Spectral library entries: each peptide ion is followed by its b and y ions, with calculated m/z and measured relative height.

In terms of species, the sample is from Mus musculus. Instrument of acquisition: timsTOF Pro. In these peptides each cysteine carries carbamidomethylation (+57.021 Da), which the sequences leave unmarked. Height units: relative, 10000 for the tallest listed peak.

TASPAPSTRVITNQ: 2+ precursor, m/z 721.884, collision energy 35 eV
(362.167, 4624) "y3"
(428.214, 5483) "b5"
(475.251, 8281) "y4"
(713.346, 10000) "b8"
(730.421, 2473) "y6"
(869.448, 4839) "b9"
(918.500, 5806) "y8"
(968.516, 3333) "b10"
(1015.553, 7202) "y9"
(1081.600, 6021) "b11"
(1086.590, 6558) "y10"

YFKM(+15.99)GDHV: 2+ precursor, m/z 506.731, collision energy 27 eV
(311.139, 2252) "b2"
(370.172, 4172) "y3"
(427.194, 7349) "y4"
(439.234, 596) "b3"
(574.229, 8740) "y5"
(586.269, 596) "b4"
(702.324, 10000) "y6"
(758.318, 1458) "b6"
(849.392, 3179) "y7"
(895.377, 1788) "b7"

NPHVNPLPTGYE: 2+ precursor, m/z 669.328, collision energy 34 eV
(311.124, 5205) "y2"
(349.162, 10000) "b3"
(368.145, 6021) "y3"
(562.273, 3572) "b5"
(566.246, 4695) "y5"
(772.410, 919) "b7"
(970.510, 2142) "b9"
(1027.532, 2449) "b10"

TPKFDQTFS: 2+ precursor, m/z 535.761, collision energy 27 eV
(327.203, 634) "b3"
(354.166, 433) "y3"
(474.271, 1373) "b4"
(482.225, 222) "y4"
(589.298, 1796) "b5"
(717.357, 5459) "b6"
(744.320, 306) "y6"
(818.404, 10000) "b7"
(872.415, 602) "y7"
(965.473, 1467) "b8"
(969.468, 992) "y8"

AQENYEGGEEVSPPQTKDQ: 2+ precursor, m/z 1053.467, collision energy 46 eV
(329.146, 6533) "b3"
(390.198, 9702) "y3"
(443.188, 4556) "b4"
(491.246, 6436) "y4"
(606.252, 4753) "b5"
(619.305, 2573) "y5"
(716.357, 4653) "y6"
(735.294, 6436) "b6"
(792.316, 4060) "b7"
(813.410, 10000) "y7"
(849.337, 891) "b8"
(900.442, 6235) "y8"
(978.380, 3564) "b9"
(999.511, 5249) "y9"

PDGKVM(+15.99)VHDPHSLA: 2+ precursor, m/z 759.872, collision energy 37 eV
(398.203, 4373) "b4"
(427.230, 1859) "y4"
(497.272, 3267) "b5"
(524.283, 10000) "y5"
(639.310, 2312) "y6"
(644.307, 2412) "b6"
(743.376, 2712) "b7"
(776.369, 2061) "y7"
(875.437, 1558) "y8"
(880.435, 1005) "b8"
(995.461, 3066) "b9"
(1022.472, 2111) "y9"
(1092.514, 2362) "b10"

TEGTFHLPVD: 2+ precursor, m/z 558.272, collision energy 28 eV
(330.166, 8389) "y3"
(443.250, 4941) "y4"
(580.309, 5171) "y5"
(673.294, 7358) "b6"
(727.377, 5171) "y6"
(786.378, 1149) "b7"
(828.425, 6323) "y7"
(883.431, 4712) "b8"
(885.446, 10000) "y8"
(982.499, 4482) "b9"
(1014.489, 6323) "y9"

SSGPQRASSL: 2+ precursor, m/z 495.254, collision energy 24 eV
(306.166, 5308) "y3"
(377.203, 9014) "y4"
(533.304, 9629) "y5"
(613.305, 6792) "b6"
(661.363, 6421) "y6"
(684.342, 6792) "b7"
(758.416, 6172) "y7"
(771.374, 10000) "b8"
(815.437, 6421) "y8"
(858.406, 4443) "b9"
(902.469, 7900) "y9"

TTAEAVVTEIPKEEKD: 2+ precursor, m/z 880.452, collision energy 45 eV
(391.182, 6050) "y3"
(403.182, 9580) "b4"
(474.219, 7144) "b5"
(520.225, 3445) "y4"
(573.288, 7061) "b6"
(648.320, 3696) "y5"
(672.356, 3696) "b7"
(745.373, 10000) "y6"
(773.404, 6050) "b8"
(858.457, 5293) "y7"
(987.499, 8149) "y8"
(1015.531, 2605) "b10"
(1088.547, 3696) "y9"

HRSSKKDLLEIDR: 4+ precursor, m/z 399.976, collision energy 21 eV
(403.230, 6172) "y3"
(420.228, 10000) "b7(2+)"
(476.770, 4822) "b8(2+)"
(532.273, 7378) "y4"
(533.312, 3474) "b9(2+)"
(596.326, 3689) "b5"
(597.833, 3618) "b10(2+)"
(645.357, 3545) "y5"
(758.441, 3618) "y6"
(839.448, 1277) "b7"
(1001.563, 2908) "y8"

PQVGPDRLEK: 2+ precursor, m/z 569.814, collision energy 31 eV
(325.187, 5483) "b3"
(382.208, 6533) "b4"
(545.341, 5244) "y4"
(660.367, 1532) "y5"
(757.420, 5000) "y6"
(814.442, 10000) "y7"
(913.510, 5322) "y8"
(992.516, 3953) "b9"
(1041.569, 2419) "y9"

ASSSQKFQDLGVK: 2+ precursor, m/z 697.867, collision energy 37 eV
(416.287, 5000) "y4"
(659.372, 3750) "y6"
(736.362, 7915) "b7"
(806.441, 2084) "y7"
(864.421, 10000) "b8"
(979.448, 4792) "b9"
(1092.532, 6250) "b10"

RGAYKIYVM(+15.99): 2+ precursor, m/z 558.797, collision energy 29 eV
(428.185, 5762) "y3"
(448.230, 2622) "b4"
(541.269, 2219) "y4"
(576.325, 4294) "b5"
(669.364, 1729) "y5"
(689.409, 10000) "b6"
(852.473, 5273) "b7"
(903.464, 1296) "y7"
(951.541, 2277) "b8"
(960.486, 1383) "y8"

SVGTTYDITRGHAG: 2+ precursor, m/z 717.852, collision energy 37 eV
(341.157, 10000) "y4"
(345.177, 3835) "b4"
(446.225, 692) "b5"
(497.258, 3145) "y5"
(598.306, 2515) "y6"
(609.288, 3459) "b6"
(711.390, 7231) "y7"
(724.315, 2578) "b7"
(826.417, 7295) "y8"
(989.480, 4905) "y9"
(1090.528, 3774) "y10"
(1094.548, 2705) "b10"